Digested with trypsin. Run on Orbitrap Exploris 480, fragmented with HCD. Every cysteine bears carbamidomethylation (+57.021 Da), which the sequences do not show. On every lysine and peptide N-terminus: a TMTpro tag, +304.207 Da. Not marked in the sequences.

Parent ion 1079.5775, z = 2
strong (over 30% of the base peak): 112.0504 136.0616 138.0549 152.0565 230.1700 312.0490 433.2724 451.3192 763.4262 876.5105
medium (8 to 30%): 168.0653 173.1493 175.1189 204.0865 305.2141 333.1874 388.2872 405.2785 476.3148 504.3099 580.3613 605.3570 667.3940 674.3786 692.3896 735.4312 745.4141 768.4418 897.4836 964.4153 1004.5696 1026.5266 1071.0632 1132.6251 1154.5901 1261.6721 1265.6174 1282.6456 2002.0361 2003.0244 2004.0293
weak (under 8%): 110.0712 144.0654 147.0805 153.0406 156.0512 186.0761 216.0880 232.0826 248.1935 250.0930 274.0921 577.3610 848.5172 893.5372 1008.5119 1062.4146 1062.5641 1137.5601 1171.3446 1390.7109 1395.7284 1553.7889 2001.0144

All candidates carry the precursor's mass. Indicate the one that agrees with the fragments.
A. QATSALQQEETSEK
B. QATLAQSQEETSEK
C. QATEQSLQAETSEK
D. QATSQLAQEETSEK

Candidate A, QATSALQQEETSEK. Matched b and y ions stand at 20 for A, 15 for B, 12 for C and 16 for D.

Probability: 0.99
Peak labels: [(305.21, "tag ion"), (405.28, "a1+"), (433.27, "b1+"), (451.32, "y1+"), (476.31, "a2+"), (504.31, "b2+"), (577.36, "a3+"), (580.36, "y2+"), (605.36, "b3+"), (667.39, "y3+"), (674.38, "b4-H2O+"), (692.39, "b4+"), (735.43, "a5+"), (745.41, "b5-H2O+"), (763.43, "b5+"), (768.44, "y4+"), (848.52, "a6+"), (876.51, "b6+"), (897.48, "y5+"), (1004.57, "b7+"), (1008.51, "y6-H2O+"), (1026.53, "y6+"), (1071.06, "precursor-NH3++"), (1132.63, "b8+"), (1137.56, "y7-NH3+"), (1154.59, "y7+"), (1261.67, "b9+"), (1265.62, "y8-NH3+"), (1282.65, "y8+"), (1390.71, "b10+"), (1395.73, "y9+"), (1553.79, "y11+")]